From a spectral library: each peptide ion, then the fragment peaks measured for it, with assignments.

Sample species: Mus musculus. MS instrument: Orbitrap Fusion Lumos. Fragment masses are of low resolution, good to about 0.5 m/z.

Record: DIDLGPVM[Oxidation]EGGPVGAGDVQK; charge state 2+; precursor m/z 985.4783
127.07	37	?
129.05	44	y1-H2O
130.14	29	?
136.11	23	?
138.06	49	?
147.08	31	y1
155.07	37	?
167.08	24	?
169.05	65	?
171.15	35	?
173.16	33	?
183.07	25	?
197.08	28	?
201.06	82	a2
211.17	23	b2-H2O
212.09	24	b2-NH3
227.10	23	?
228.19	31	?
229.07	67	b2
242.08	24	?
252.07	25	?
257.21	36	y2-H2O
258.07	45	?
275.18	47	y2
284.07	28	?
301.20	26	?
311.08	25	?
313.15	22	?
316.11	23	a3
325.07	28	?
344.18	63	b3
355.15	26	?
374.17	38	y3
382.22	23	?
400.34	24	?
401.15	26	?
443.05	23	?
473.21	23	?
479.22	23	?
497.31	30	?
511.35	28	?
523.19	32	?
546.30	23	y5
556.43	22	?
666.36	31	?
674.29	100	y7
697.12	24	?
714.42	24	?
729.07	24	y15^2+
748.47	23	y16-H2O^2+
753.23	22	?
839.48	24	?
870.35	63	y9
878.23	26	?
904.12	30	?
927.61	33	y10
979.18	28	?
1003.46	31	?
1035.51	22	?
1113.53	40	y12
1125.49	25	?
1163.96	27	?
1196.40	43	?
1260.60	29	y13
Probability correct: 99%

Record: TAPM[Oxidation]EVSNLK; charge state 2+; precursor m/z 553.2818
129.14	49	y1-H2O
130.02	17	?
136.04	48	?
145.06	34	a2
147.14	31	y1
173.05	23	b2
175.10	32	?
181.08	10	?
199.14	15	?
215.13	15	?
224.18	12	?
226.21	11	?
243.10	10	y2-NH3
244.11	12	?
245.08	14	?
266.14	12	?
274.17	25	?
276.21	9	?
288.20	28	?
306.82	15	?
310.17	9	?
374.07	13	y3
386.21	12	?
387.06	12	?
391.38	12	?
404.18	11	?
435.27	39	?
454.64	14	?
458.94	9	?
460.30	10	?
461.28	12	y4
463.30	16	?
467.33	100	y8^2+
472.15	10	?
473.22	14	?
482.21	9	?
503.37	12	?
509.50	14	?
513.04	10	?
517.34	10	?
530.10	11	?
534.41	9	?
560.32	17	y5
563.10	9	?
586.92	25	?
631.30	18	?
671.15	9	?
674.37	10	?
689.34	18	y6
690.29	9	y6 M+1
708.42	9	?
712.27	11	?
742.43	11	?
759.30	30	?
763.27	10	?
765.84	13	?
772.22	19	?
800.34	10	?
836.38	16	y7
842.44	18	?
869.41	15	?
884.29	14	?
906.47	10	?
933.44	9	y8
Probability correct: 99%

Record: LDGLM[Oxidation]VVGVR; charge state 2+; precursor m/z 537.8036
129.11	40	?
130.10	21	?
136.06	100	?
145.10	12	?
147.09	32	?
157.09	22	y1-H2O
159.07	17	?
169.10	15	?
173.13	21	?
175.06	39	y1
180.16	19	?
183.11	20	?
185.10	20	?
187.18	13	?
197.12	21	?
199.19	20	?
201.14	25	a2
211.13	12	b2-H2O
215.15	48	?
225.11	15	?
227.12	16	?
229.07	16	b2
243.09	29	?
244.09	18	?
245.11	20	?
249.16	14	?
261.10	12	?
268.29	11	?
272.18	11	?
277.24	12	?
286.07	23	b3
294.13	20	?
295.16	59	?
296.18	20	?
298.12	11	?
299.17	12	?
311.25	13	?
312.12	12	?
331.21	18	y3
339.08	13	?
353.24	13	?
367.08	15	?
371.25	14	a4
379.28	11	?
381.19	11	b4-H2O
387.29	12	?
425.07	12	?
430.28	23	y4
436.20	14	?
472.23	12	?
473.21	17	?
480.52	16	?
489.40	14	?
519.38	20	?
520.25	17	?
528.30	11	?
529.31	28	y5
612.40	24	?
622.37	16	?
676.34	19	y6
732.29	15	?
782.49	15	?
810.43	12	?
897.47	14	?
Probability correct: 99%